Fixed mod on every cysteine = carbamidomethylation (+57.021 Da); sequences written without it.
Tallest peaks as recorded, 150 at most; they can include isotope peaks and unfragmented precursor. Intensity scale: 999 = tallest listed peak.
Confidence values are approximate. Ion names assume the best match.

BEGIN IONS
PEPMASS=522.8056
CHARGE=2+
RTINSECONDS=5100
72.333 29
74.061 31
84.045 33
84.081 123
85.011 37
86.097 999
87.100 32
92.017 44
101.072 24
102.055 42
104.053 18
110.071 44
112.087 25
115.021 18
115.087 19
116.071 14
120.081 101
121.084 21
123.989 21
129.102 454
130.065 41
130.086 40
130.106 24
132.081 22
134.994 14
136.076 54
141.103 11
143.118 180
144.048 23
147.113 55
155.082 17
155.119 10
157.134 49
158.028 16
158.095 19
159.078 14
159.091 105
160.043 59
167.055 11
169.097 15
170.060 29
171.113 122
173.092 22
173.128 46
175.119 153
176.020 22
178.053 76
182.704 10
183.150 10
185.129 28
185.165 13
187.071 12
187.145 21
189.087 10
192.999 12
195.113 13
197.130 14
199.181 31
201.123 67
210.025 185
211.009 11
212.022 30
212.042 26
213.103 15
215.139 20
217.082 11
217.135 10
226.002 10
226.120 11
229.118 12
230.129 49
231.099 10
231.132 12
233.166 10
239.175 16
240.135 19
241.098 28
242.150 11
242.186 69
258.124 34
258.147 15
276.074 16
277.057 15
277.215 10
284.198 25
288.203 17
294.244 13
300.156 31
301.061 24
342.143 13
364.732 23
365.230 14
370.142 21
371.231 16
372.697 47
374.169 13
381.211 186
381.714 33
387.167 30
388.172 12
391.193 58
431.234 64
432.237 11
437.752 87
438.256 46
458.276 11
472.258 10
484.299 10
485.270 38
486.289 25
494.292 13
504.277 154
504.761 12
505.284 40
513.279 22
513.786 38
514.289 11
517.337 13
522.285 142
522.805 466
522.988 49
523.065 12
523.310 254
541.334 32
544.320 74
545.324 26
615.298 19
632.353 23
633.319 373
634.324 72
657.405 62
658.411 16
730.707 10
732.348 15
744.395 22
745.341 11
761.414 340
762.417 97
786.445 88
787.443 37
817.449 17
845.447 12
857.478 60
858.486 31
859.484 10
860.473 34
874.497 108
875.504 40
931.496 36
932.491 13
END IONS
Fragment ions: imm E-H2O 84.045, imm K-NH3 84.081, imm L/I 86.097, imm L/I isotope 87.100, imm E 102.055, imm R-NH3 112.087, a2 143.118, b2 171.113, internal IS-CO 173.128, y1 175.119, internal SE-CO 189.087, internal IS 201.123, internal SE 217.082, internal IK 242.186, b3 284.198, b7 2+ 371.231, y6-NH3 2+ 372.697, y3-NH3 374.169, y6 2+ 381.211, y6 2+ isotope 381.714, y3 391.193, y7 2+ 437.752, y7 2+ isotope 438.256, y8 2+ 494.292, y4 504.277, y4 isotope 505.284, p 2+ 522.805, p 2+ isotope 523.310, b5 541.334, y5 633.319, y5 isotope 634.324, y6-NH3 744.395, y6 761.414, y6 isotope 762.417, y7-NH3 857.478, y7-NH3 isotope 858.486, y7-NH3 2nd isotope 859.484, y7 874.497, y7 isotope 875.504
Best hit: GLIKEISER - 0.99
Modifications: none
Formula: C45H81N13O15
Theoretical neutral mass: 1043.5975 Da
Mass error: -0.8 ppm
Explained intensity: 56%

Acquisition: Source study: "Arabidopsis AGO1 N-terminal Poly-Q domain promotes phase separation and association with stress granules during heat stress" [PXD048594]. Source species: Arabidopsis thaliana. The sample: material: seedlings, GFP immunoprecipitate. The peptides come from proteins digested with trypsin. Tandem mass spectra were obtained on Q Exactive Plus.